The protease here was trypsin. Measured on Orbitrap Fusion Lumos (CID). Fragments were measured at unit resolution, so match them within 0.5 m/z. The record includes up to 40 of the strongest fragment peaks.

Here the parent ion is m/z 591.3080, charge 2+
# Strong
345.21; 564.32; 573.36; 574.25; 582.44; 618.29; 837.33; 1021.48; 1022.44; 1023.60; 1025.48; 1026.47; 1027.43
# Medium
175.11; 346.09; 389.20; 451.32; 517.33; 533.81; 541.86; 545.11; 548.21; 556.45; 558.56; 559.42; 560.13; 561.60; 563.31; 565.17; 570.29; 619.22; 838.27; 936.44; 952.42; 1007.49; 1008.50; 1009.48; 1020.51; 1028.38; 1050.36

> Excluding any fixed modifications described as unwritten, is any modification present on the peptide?
Yes, specifically a TMTpro tag on the N-terminus.

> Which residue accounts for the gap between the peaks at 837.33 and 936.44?
Gap of 99.11 observed, consistent with residue mass 99.07 for valine (V).

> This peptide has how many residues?
9 residues.

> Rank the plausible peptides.
[TMTpro]-SGDSADVAR
P(correct): 95%
Next best: nothing close

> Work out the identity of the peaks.
y1 +R (175.11), y3 +VA (345.21), y6 +SAD (618.29), b3 +[TMTpro]-SGD (564.32), b6 +SAD (837.33), b7 +V (936.44), b8 +A (1007.49), precursor-H2O++ (582.44), b3 iso1 (565.17), y6 iso1 (619.22), b6 iso1 (838.27), b8 iso1 (1008.50)

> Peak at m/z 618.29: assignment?
Peak m/z 618.29 -> y6: the last 6 residues (SADVAR), charge 1+.

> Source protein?
Dynamin-binding protein (DNMBP, Q6XZF7), residues 1446 to 1454.

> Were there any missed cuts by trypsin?
None.